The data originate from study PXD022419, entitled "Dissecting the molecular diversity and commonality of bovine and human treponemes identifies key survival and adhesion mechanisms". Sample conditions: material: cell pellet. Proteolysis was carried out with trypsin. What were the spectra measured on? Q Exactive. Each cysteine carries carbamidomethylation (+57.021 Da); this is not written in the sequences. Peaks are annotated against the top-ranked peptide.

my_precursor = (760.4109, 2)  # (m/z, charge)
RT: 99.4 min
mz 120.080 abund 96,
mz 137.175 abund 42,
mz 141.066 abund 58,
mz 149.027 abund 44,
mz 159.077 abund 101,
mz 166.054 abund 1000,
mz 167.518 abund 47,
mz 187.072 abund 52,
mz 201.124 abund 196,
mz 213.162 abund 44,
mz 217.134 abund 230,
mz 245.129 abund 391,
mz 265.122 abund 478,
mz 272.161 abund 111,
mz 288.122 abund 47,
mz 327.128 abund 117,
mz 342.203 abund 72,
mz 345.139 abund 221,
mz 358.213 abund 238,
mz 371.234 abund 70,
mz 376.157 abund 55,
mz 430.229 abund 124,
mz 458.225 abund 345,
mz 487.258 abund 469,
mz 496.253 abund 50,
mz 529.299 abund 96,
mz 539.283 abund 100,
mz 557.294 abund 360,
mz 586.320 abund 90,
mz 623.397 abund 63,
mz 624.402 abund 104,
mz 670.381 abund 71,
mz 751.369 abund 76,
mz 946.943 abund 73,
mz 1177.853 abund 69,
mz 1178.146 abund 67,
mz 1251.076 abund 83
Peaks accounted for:
* 166.054 = y1 +M[+15.9949]
* 265.122 = y2 +V
* 751.369 = y6
* 187.072 = b2 +N[+0.9840]A
* 288.122 = b3 +T
* 345.139 = b4 +G
* 458.225 = b5 +L
* 557.294 = b6 +V
* 670.381 = b7 +I
* 201.124 = y2-CH4SO
* 376.157 = y3-H2O
* 327.128 = b4-H2O
* 539.283 = b6-H2O
* 159.077 = a2
* 430.229 = a5
* 529.299 = a6
* 213.162 = int LV
* 217.134 = int PF-CO
* 245.129 = int PF
* 272.161 = int TGL
* 342.203 = int LEV
* 358.213 = int PFL
* 487.258 = int PFLE
* 586.320 = int PFLEV
* 120.080 = immonium F
Candidate sequences:
#1 N[+0.9840]ATGLVIVPFLEVM[+15.9949], very strong, 98%
Molecular formula: C70H114N14O21S; Monoisotopic mass: 1518.8004 Da; Error: +4.5 ppm; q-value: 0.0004; Source protein: Arginine--tRNA ligase (argS, A0AA87TEW0); Precursor neutral mass: 1518.807 Da; Residues whose order the peaks leave open: N1-A2, P9-E12